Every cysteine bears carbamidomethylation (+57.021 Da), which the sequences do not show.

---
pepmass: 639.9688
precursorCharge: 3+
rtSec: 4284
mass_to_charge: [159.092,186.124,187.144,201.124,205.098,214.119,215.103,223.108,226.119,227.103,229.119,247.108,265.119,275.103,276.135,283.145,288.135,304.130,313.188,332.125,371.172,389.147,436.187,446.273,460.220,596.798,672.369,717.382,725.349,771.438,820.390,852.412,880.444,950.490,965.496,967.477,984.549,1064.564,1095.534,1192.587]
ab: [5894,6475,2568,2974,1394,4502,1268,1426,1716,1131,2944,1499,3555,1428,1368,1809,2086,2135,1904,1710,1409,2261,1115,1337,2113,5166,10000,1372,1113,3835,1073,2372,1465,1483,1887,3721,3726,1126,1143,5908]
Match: ASYFGAEPQSYNWNRK
Est. probability: 90%
Theoretical neutral mass: 1916.8806 Da | Mass error: +2.1 ppm | Bond coverage: 6 of 15 | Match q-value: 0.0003 | Protein: Cyclically-permuted mutarotase family protein (HMPREF0397_0509, D5RBC4) | Precursor neutral mass: 1916.885 Da
Peak annotations: 159.092 [imm. W], 276.135 [internal FGA], 304.130 [b3-H2O], 596.798 [y9(2+)], 717.382 [y5], 725.349 [y12(2+)], 880.444 [y6], 967.477 [y7], 1095.534 [y8], 1192.587 [y9]

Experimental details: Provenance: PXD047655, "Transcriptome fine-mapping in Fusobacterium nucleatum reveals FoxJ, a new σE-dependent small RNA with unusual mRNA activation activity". organism=Fusobacterium nucleatum subsp. nucleatum ATCC 23726. The sample was digested using trypsin. MS instrument: Orbitrap Fusion | fragmentation: HCD.